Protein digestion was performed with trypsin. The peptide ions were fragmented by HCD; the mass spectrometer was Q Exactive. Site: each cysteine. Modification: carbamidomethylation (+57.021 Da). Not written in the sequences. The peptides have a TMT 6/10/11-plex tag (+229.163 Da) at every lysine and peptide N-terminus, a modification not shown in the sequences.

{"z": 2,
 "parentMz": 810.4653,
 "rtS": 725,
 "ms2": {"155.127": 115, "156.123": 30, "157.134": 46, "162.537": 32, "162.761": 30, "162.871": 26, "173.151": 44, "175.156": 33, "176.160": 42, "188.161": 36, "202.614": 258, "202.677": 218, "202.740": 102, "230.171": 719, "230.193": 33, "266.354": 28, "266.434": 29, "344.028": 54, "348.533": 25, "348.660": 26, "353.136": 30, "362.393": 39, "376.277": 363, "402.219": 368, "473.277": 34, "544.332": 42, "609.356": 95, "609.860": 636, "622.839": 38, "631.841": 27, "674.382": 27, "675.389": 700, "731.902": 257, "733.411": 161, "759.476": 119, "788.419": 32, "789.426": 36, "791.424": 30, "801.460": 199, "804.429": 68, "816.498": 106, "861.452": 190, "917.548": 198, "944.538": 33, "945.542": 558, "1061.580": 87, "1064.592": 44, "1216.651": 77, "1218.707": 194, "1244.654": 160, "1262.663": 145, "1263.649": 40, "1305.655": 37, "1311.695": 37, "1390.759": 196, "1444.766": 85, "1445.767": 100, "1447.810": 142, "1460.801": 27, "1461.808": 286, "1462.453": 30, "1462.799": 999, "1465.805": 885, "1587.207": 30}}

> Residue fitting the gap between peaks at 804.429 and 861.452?
Measured gap 57.023 versus residue mass 57.021: a match to glycine (G).

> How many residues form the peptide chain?
9 residues long.

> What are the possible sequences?
GDKGNQGEK
Conf.: fairly high, 85%

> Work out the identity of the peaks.
| m/z | ion |
|---|---|
| 230.171 | cleaved tag |
| 376.277 | y1 |
| 402.219 | b2 |
| 544.332 | y3-18 |
| 609.860 | y7^2 |
| 622.839 | b8^2 |
| 759.476 | b3 |
| 801.460 | precursor-18^2 |
| 804.429 | y5 |
| 816.498 | b4 |
| 861.452 | y6 |
| 1218.707 | y7 |
| 1244.654 | b8 |